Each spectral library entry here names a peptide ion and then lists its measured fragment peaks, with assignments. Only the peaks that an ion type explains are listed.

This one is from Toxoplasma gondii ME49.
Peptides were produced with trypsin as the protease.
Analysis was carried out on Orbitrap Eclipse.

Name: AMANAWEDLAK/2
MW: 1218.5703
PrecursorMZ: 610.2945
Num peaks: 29
86.096 11 L/I immonium
104.052 9 M immonium
129.102 10 y1-H2O
130.086 7 y1-NH3
147.112 12 y1
158.092 6 internal AN-CO
159.091 10 W immonium
175.090 91 a2
186.087 16 internal AN
201.123 7 y2-NH3
203.085 57 b2
218.150 8 y2
257.125 8 internal ANA
274.123 8 b3
317.129 7 internal MAN
331.235 16 y3
371.139 10 b4-NH3
388.164 5 b4
429.196 5 internal EDLA
431.157 10 internal WED
446.262 20 y4
459.205 5 b5
502.193 7 internal AWED
575.305 40 y5
761.385 89 y6
832.422 54 y7
946.466 60 y8
1000.475 25 y9-NH3
1017.502 100 y9
ID confidence: high

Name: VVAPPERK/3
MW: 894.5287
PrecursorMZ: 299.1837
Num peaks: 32
84.044 1 E-H2O immonium
84.081 9 K-NH3 immonium
112.087 2 R-NH3 immonium
129.102 7 y1-H2O
130.086 3 y1-NH3
141.102 25 internal AP-CO
143.118 17 internal VA-CO
147.113 3 y1
169.097 7 internal AP
171.113 5 internal VA
171.149 26 a2
199.108 2 internal PE-CO
199.144 5 b2
227.103 4 internal PE
265.158 10 y4^2
286.151 2 internal ER
286.188 7 y2-NH3
303.214 9 y2
304.681 1 y5-H2O^2
313.685 23 y5^2
383.204 7 internal PER
414.246 2 y3-H2O
415.232 2 y3-NH3
432.256 6 y3
480.257 3 internal PPER
511.298 4 y4-H2O
512.283 10 y4-NH3
529.309 100 y4
608.353 2 y5-H2O
609.336 4 y5-NH3
626.362 22 y5
697.398 2 y6
ID confidence: high

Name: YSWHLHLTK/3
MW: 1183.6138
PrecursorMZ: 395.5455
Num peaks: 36
86.096 9 L/I immonium
110.071 16 H immonium
129.102 13 y1-H2O
130.086 9 y1-NH3
136.075 100 Y immonium
147.113 13 y1
159.091 11 W immonium
223.108 8 a2
223.155 7 internal HL-CO
230.150 4 y2-H2O
246.124 14 internal SW-CO
248.161 12 y2
251.103 2 b2
251.150 20 internal HL
274.120 3 internal SW
324.146 4 internal WH
334.187 2 internal HLT-H2O
352.201 2 internal HLT
361.245 7 y3
364.236 6 internal LHL
365.721 3 y6-H2O^2
374.728 15 y6^2
388.213 3 internal HLH
393.168 3 internal SWH-H2O
411.179 11 internal SWH
437.231 2 internal WHL
459.253 3 y7-NH3^2
467.769 4 y7^2
480.295 2 y4-H2O
498.305 11 y4
501.294 4 internal HLHL
511.284 5 y8^2
524.263 5 internal SWHL
611.389 11 y5
730.438 2 y6-H2O
748.449 13 y6
ID confidence: high

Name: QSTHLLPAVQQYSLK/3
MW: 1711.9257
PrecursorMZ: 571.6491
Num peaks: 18
110.071 39 H immonium
129.102 99 y1-H2O
130.086 35 y1-NH3
136.076 87 Y immonium
147.113 90 y1
311.172 43 y5-NH3^2
437.179 41 b4-NH3
510.297 41 y4
567.289 45 b5
638.345 59 y5
663.346 93 b6-NH3
680.378 81 b6
748.393 40 y6-H2O
749.390 100 y6-NH3
766.412 66 y6
848.470 47 b8
865.466 62 y7
1033.561 99 y9
ID confidence: high

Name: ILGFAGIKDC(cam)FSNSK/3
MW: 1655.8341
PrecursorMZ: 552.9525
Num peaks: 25
120.081 19 F immonium
129.102 24 y1-H2O
130.087 6 y1-NH3
147.112 13 y1
177.102 14 internal GF-CO
199.180 69 a2
205.098 12 internal GF
227.175 16 b2
234.145 11 y2
276.137 11 internal GFA
331.158 6 y3-NH3
333.158 11 internal GFAG
435.220 14 y4
493.224 10 y8^2
578.275 16 y10^2
582.284 8 y5
613.797 28 y11^2
687.331 12 y12^2
715.842 100 y13^2
772.384 40 y14^2
857.345 30 y7
985.446 38 y8
1080.504 7 y9-H2O
1155.552 20 y10
1226.570 14 y11
ID confidence: high

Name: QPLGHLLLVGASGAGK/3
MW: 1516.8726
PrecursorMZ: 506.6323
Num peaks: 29
101.071 4 a1
110.071 10 H immonium
129.102 19 y1-H2O
130.086 4 y1-NH3
147.112 9 y1
186.123 6 y2-H2O
204.134 17 y2
208.108 4 b2-H2O
258.140 16 y3-NH3
275.171 10 y3
314.682 27 b6-H2O^2
323.685 5 b6^2
332.193 18 y4
371.225 23 b7-H2O^2
419.227 25 y5
427.766 11 b8-H2O^2
490.262 12 y6
515.274 38 b5-H2O
516.260 34 b5-NH3
547.285 100 y7
628.359 31 b6-H2O
629.343 49 b6-NH3
646.354 58 y8
741.441 18 b7-H2O
742.427 59 b7-NH3
759.438 25 b7
854.530 15 b8-H2O
855.510 43 b8-NH3
872.525 8 b8
ID confidence: high